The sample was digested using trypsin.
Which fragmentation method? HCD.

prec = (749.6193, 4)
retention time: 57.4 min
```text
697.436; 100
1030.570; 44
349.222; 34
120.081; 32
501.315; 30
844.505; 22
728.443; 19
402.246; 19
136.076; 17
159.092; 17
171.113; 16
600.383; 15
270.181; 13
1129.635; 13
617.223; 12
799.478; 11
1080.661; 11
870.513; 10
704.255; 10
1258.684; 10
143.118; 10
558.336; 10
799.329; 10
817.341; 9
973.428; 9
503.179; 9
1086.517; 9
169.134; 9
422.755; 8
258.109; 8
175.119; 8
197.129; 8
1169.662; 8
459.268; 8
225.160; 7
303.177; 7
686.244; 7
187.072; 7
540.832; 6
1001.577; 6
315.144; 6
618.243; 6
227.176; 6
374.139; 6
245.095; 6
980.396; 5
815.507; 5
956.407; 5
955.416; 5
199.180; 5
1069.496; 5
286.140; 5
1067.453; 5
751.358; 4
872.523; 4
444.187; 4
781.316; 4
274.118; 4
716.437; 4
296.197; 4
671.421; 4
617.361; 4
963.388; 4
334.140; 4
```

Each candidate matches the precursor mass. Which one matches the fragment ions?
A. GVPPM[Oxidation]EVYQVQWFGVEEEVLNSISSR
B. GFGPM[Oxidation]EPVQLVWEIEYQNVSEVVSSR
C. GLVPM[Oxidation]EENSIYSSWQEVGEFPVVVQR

GLVPM[Oxidation]EENSIYSSWQEVGEFPVVVQR, labeled C. Count of matched b and y ions: 1 for A, 1 for B and 16 for C.

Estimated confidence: 99%
Marked peaks: 120.081 -> imm(F), 136.076 -> imm(Y), 143.118 -> a2, 159.092 -> imm(W), 169.134 -> int(VP-CO), 171.113 -> b2, 175.119 -> y1, 187.072 -> int(GE), 197.129 -> int(VP), 245.095 -> int(PM[Oxidation]), 258.109 -> int(QE), 270.181 -> b3, 274.118 -> int(SW), 286.140 -> int(EVG), 296.197 -> int(PVV), 303.177 -> y2, 315.144 -> int(WQ), 334.140 -> int(GEF), 349.222 -> y6++, 374.139 -> int(PM[Oxidation]E), 402.246 -> y3, 422.755 -> y7++, 444.187 -> int(WQE), 501.315 -> y4, 503.179 -> int(PM[Oxidation]EE), 600.383 -> y5, 617.223 -> int(PM[Oxidation]EEN), 697.436 -> y6, 704.255 -> int(PM[Oxidation]EENS), 844.505 -> y7, 955.416 -> b9-H2O, 956.407 -> b9-NH3, 973.428 -> b9, 1030.570 -> y9, 1069.496 -> b10-NH3, 1086.517 -> b10, 1129.635 -> y10, 1258.684 -> y11